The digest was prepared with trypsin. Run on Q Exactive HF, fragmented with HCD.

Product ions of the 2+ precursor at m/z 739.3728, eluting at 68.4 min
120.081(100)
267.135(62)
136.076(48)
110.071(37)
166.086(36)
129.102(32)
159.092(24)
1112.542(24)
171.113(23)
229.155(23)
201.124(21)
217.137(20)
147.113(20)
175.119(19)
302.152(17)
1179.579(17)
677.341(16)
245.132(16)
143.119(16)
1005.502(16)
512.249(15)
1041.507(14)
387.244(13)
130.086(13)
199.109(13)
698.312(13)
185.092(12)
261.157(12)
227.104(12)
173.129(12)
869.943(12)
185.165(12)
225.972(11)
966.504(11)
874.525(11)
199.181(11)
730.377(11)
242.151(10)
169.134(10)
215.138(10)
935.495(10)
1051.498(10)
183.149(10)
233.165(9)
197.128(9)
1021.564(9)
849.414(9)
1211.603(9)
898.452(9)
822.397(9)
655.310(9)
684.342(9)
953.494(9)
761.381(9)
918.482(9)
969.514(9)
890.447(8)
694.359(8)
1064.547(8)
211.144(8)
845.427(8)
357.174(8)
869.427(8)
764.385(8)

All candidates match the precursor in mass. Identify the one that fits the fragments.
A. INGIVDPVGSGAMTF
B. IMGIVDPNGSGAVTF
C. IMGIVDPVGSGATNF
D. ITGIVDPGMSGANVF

IMGIVDPNGSGAVTF, labeled B.

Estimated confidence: 99%
Marked peaks: 120.081: imm F, 166.086: y1, 217.137: a2, 245.132: b2, 267.135: y2, 302.152: b3, 730.377: parent-18(2+), 849.414: y9, 1041.507: b11, 1112.542: b12, 1211.603: b13